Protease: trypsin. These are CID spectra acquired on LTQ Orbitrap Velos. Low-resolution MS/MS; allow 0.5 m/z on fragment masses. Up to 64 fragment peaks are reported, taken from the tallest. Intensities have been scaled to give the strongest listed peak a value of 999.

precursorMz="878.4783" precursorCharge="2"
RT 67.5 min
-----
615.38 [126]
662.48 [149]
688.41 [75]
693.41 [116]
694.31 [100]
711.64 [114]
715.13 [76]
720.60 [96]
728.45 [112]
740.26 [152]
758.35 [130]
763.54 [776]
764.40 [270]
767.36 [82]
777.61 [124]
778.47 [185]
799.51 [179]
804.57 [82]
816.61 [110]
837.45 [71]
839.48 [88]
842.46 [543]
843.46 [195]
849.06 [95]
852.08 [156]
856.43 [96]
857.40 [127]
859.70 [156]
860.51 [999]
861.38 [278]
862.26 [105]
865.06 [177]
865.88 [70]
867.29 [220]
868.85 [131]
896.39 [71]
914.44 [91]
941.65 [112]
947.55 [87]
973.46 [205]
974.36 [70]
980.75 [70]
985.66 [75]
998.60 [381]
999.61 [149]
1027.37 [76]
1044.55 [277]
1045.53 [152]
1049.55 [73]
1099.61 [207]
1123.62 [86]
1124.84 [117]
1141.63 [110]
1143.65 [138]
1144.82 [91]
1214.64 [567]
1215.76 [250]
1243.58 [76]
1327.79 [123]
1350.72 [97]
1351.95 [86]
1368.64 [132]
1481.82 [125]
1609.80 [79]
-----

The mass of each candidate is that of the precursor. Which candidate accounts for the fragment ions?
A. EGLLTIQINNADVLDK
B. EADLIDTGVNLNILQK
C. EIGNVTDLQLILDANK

Candidate B, EADLIDTGVNLNILQK. Counting the matched b and y ions gives 3 for A, 16 for B and 6 for C.

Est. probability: 0.99
Fragment assignments:
mz,ion
615.38,y5
728.45,y6
740.26,b7-H2O
758.35,b7
778.47,y14++
842.46,y7
843.46,y7 M+1
896.39,b9-H2O
914.44,b9
941.65,y8
998.60,y9
999.61,y9 M+1
1099.61,y10
1123.62,b11-H2O
1141.63,b11
1214.64,y11
1215.76,y11 M+1
1327.79,y12
1350.72,b13-H2O
1368.64,b13
1481.82,b14